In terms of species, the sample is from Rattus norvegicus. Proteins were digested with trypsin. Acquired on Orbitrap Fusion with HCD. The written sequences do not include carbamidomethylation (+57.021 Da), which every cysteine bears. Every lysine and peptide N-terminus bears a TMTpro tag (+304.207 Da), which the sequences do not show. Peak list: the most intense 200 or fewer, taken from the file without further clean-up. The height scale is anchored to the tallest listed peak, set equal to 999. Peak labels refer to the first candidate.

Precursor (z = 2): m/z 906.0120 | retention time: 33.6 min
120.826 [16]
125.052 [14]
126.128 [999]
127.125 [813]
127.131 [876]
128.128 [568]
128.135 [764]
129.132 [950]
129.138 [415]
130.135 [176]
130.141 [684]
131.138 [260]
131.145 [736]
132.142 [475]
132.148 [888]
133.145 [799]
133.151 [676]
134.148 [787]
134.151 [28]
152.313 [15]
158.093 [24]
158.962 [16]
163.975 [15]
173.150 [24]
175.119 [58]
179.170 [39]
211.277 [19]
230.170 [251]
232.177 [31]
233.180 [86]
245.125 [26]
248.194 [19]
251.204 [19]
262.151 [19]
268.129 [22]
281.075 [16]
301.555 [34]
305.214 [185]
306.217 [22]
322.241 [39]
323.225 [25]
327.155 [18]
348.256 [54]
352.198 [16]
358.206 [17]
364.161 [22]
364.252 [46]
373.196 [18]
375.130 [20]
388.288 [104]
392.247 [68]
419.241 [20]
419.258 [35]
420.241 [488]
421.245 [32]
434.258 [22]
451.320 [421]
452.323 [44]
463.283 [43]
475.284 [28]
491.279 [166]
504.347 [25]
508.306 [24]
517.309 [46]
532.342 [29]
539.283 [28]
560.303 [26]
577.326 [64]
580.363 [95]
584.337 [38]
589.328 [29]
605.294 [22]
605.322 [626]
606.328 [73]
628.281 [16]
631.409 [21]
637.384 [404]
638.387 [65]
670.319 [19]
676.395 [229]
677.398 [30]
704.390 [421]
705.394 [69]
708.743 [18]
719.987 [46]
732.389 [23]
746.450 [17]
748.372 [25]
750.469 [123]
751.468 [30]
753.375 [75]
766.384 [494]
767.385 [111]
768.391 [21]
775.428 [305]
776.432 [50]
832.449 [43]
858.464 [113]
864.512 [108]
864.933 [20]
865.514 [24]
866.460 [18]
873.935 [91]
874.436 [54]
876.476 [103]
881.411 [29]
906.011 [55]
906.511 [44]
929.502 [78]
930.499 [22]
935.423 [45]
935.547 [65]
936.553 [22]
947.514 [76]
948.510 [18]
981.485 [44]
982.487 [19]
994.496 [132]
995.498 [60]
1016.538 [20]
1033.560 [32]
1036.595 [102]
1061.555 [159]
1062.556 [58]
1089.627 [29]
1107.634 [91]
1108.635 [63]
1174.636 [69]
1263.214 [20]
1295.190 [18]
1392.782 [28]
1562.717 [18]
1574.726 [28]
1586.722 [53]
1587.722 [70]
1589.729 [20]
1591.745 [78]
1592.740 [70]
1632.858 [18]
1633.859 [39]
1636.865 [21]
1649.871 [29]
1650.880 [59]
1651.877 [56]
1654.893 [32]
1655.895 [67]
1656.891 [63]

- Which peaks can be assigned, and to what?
  451.320 [y1 +K], 580.363 [y2 +E], 637.384 [y3 +G], 750.469 [y4 +L], 864.512 [y5 +N], 935.547 [y6 +A], 1036.595 [y7 +T], 1107.634 [y8 +A], 420.241 [b1 +D], 491.279 [b2 +A], 605.322 [b3 +N], 704.390 [b4 +V], 775.428 [b5 +A], 876.476 [b6 +T], 947.514 [b7 +A], 1061.555 [b8 +N], 1174.636 [b9 +L], 1089.627 [y8-H2O], 858.464 [b6-H2O], 929.502 [b7-H2O], 392.247 [a1], 463.283 [a2], 577.326 [a3], 676.395 [a4], 1033.560 [a8], 906.011 [parent^2], 305.214 [whole tag], 126.128 [tag reporter], 127.125 [tag reporter], 127.131 [tag reporter], 128.128 [tag reporter], 128.135 [tag reporter], 129.132 [tag reporter], 129.138 [tag reporter], 130.135 [tag reporter], 130.141 [tag reporter], 131.138 [tag reporter], 131.145 [tag reporter], 132.142 [tag reporter], 132.148 [tag reporter], 133.145 [tag reporter], 133.151 [tag reporter], 134.148 [tag reporter], 134.151 [tag reporter], 306.217 [whole tag iso1], 421.245 [b1 iso1], 452.323 [y1 iso1], 606.328 [b3 iso1], 638.387 [y3 iso1], 677.398 [a4 iso1], 705.394 [b4 iso1], 751.468 [y4 iso1], 776.432 [b5 iso1], 865.514 [y5 iso1], 906.511 [parent^2 iso1], 930.499 [b7-H2O iso1], 936.553 [y6 iso1], 948.510 [b7 iso1], 1062.556 [b8 iso1], 1108.635 [y8 iso1]

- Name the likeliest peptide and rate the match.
  DANVATANLGEK
Assignment confidence: 0.99

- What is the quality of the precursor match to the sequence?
  Calc. m/z 906.0114, error +0.7 ppm.

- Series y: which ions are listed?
  y1, y2, y3, y4, y5, y6, y7 and y8.

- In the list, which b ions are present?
  b1, b2, b3, b4, b5, b6, b7, b8 and b9.

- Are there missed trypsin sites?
  Missed cleavages: none.